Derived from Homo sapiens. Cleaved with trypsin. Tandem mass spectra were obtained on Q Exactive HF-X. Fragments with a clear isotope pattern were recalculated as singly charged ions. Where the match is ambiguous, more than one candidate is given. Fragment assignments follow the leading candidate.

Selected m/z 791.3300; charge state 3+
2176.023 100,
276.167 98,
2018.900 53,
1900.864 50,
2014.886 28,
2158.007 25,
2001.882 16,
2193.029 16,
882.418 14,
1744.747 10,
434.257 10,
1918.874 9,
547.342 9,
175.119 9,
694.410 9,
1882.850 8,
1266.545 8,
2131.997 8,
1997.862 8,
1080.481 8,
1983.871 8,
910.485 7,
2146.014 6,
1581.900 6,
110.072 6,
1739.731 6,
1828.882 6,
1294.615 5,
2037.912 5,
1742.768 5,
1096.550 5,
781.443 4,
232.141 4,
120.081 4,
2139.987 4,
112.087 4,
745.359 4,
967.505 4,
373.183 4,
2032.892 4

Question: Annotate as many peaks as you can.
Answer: 175.12 y1; 276.17 y2; 434.26 b1; 547.34 b2; 694.41 b3; 781.44 b4; 910.49 b5; 967.51 b6; 1096.55 b7; 373.18 y3-H2O; 745.36 y6-H3PO4; 882.42 y7-H3PO4; 1294.62 b9-H3PO4; 110.07 H immonium; 112.09 R-NH3 immonium; 120.08 F immonium

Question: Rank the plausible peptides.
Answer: (tmtpro)-ELFSEGES(ph)EHS(ph)ERDTR [0.99]

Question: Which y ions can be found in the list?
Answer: y1 and y2.

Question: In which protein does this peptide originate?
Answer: Isoform 6 of Titin (TTN, Q8WZ42-6), residues 3454 to 3469.

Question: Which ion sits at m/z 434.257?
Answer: For m/z 434.257, the assignment is b1: the first residue (E), charge 1+.